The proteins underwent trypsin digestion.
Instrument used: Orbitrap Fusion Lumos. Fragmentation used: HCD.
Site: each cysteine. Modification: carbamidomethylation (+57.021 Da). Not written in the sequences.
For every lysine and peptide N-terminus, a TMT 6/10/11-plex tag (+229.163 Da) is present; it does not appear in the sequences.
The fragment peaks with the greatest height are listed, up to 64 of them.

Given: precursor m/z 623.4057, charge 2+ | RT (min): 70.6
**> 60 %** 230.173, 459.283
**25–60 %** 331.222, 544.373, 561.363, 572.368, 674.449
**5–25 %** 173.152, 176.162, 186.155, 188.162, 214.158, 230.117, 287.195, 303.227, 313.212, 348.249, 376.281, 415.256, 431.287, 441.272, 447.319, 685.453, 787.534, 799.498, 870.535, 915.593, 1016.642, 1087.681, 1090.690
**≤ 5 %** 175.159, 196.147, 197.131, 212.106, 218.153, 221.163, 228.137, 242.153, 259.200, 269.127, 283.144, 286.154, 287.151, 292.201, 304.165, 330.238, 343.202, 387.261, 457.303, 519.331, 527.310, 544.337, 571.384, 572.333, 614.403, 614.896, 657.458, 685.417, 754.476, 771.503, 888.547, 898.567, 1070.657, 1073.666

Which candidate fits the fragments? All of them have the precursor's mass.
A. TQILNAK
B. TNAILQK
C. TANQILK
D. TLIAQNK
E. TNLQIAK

A, that is, TQILNAK. Count of matched b and y ions: 12 for A, 4 for B, 4 for C, 4 for D and 6 for E.

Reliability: secure
Explained peaks:
* 214.158 = int QI-CO
* 228.137 = int LN
* 230.173 = cleaved tag
* 242.153 = int QI
* 303.227 = a_1
* 331.222 = b_1
* 376.281 = y_1
* 431.287 = a_2
* 441.272 = b_2-H2O
* 447.319 = y_2
* 459.283 = b_2
* 544.337 = y_3-NH3
* 544.373 = a_3
* 561.363 = y_3
* 572.368 = b_3
* 614.403 = p-H2O++
* 614.896 = p-NH3++
* 657.458 = a_4
* 674.449 = y_4
* 685.453 = b_4
* 771.503 = a_5
* 787.534 = y_5
* 799.498 = b_5
* 870.535 = b_6
* 898.567 = y_6-NH3
* 915.593 = y_6